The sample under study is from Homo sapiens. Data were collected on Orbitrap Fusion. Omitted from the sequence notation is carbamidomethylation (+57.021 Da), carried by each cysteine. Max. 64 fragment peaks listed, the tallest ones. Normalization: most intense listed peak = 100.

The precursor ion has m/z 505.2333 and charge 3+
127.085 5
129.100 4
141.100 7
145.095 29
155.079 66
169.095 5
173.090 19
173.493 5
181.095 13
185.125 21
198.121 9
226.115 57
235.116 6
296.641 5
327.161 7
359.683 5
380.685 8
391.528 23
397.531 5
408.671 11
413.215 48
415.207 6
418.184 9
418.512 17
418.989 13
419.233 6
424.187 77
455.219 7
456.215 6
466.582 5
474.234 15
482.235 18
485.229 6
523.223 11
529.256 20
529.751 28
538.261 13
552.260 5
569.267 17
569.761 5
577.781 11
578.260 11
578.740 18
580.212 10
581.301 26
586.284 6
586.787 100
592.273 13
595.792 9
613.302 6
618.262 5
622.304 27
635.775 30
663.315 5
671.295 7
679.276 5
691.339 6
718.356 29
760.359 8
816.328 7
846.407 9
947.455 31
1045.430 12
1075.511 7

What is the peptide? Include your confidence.
1) ATAPQTQHVS(+79.97)PMR(+10.01) (confidence 0.99)

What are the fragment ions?
185.125 y1
413.215 y3
580.212 y4
679.276 y5
816.328 y6
408.671 y6^2
1045.430 y8
523.223 y8^2
635.775 y10^2
424.187 y10^3
671.295 y11^2
173.090 b2
482.235 y4-H3PO4
581.301 y5-H3PO4
718.356 y6-H3PO4
359.683 y6-H3PO4^2
846.407 y7-H3PO4
947.455 y8-H3PO4
474.234 y8-H3PO4^2
1075.511 y9-H3PO4
538.261 y9-H3PO4^2
578.740 y9-NH3^2
586.787 y10-H3PO4^2
622.304 y11-H3PO4^2
155.079 b2-H2O
226.115 b3-H2O
145.095 a2
141.100 internal-AP-CO
169.095 internal-AP
327.161 internal-PQT
455.219 internal-PQTQ
592.273 internal-PQTQH
691.339 internal-PQTQHV